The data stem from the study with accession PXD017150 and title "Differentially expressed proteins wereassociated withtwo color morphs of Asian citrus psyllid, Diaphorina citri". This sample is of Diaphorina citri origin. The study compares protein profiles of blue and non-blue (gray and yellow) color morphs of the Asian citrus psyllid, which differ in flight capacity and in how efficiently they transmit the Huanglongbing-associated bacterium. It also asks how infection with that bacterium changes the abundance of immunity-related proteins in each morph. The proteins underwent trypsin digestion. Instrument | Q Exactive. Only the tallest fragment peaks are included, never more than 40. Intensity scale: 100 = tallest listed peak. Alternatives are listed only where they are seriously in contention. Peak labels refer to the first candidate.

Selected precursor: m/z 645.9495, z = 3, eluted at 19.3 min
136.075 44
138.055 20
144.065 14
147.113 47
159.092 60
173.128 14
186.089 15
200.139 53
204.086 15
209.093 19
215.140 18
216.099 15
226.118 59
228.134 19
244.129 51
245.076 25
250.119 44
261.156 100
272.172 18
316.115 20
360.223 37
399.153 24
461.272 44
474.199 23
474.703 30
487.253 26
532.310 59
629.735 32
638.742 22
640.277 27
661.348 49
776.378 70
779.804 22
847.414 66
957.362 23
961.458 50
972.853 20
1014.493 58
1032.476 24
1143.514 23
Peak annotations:
  147.113 y1
  159.092 imm. W
  186.089 internal-NA
  216.099 internal-TN
  244.129 y2-NH3
  245.076 internal-DE
  261.156 y2
  316.115 internal-ADE
  360.223 y3
  461.272 y4
  532.310 y5
  629.735 b11-NH3 2+
  640.277 p-NH3 3+
  661.348 y6
  776.378 y7
  779.804 b14-H2O 2+
  847.414 y8
  957.362 b8-H2O
  961.458 y9
Leading candidate: C(mmts)GTHKDWTNADEATVNK
Confidence: 99%
PTMs: methylthio (MMTS) blocking on C1
Formula: C79H122N24O29S2
Calculated mass: 1934.8251 Da
Precursor error: +0.8 ppm
Explained intensity: 58%
Bonds covered: 9 of 16
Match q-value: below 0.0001